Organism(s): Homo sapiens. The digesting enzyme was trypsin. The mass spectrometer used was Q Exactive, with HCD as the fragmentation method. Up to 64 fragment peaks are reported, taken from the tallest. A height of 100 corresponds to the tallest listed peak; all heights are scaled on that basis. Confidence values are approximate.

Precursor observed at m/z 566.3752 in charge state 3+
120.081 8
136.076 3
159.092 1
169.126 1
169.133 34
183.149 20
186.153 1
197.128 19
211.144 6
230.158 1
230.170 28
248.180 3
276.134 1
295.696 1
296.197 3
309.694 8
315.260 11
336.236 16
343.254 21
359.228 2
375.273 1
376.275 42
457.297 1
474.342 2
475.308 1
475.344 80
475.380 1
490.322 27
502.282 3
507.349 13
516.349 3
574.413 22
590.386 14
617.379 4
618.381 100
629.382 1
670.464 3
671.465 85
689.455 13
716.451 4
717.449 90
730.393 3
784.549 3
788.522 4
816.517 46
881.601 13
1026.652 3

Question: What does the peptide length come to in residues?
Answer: A total of 11 residues.

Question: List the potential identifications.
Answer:
#1 (+229.16)-IFQVVPIPVVK(+229.16) (99%)

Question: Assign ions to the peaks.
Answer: imm. F = 120.081, internal VP-CO = 169.133, internal PI-CO = 183.149, internal VP = 197.128, internal PI = 211.144, tag ion = 230.170, internal FQ = 276.134, internal VVP = 296.197, a1 = 315.260, y4²⁺ = 336.236, b1 = 343.254, y1 = 376.275, y2 = 475.344, b2 = 490.322, y3 = 574.413, a3 = 590.386, b3 = 618.381, y4 = 671.465, a4 = 689.455, b4 = 717.449, y5 = 784.549, a5 = 788.522, b5 = 816.517, y6 = 881.601, b7 = 1026.652

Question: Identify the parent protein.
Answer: Cell migration-inducing and hyaluronan-binding protein (CEMIP, Q8WUJ3), residues 1347 to 1357.

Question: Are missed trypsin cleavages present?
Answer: Missed sites: 0.

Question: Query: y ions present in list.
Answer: y1, y2, y3, y4, y5 and y6.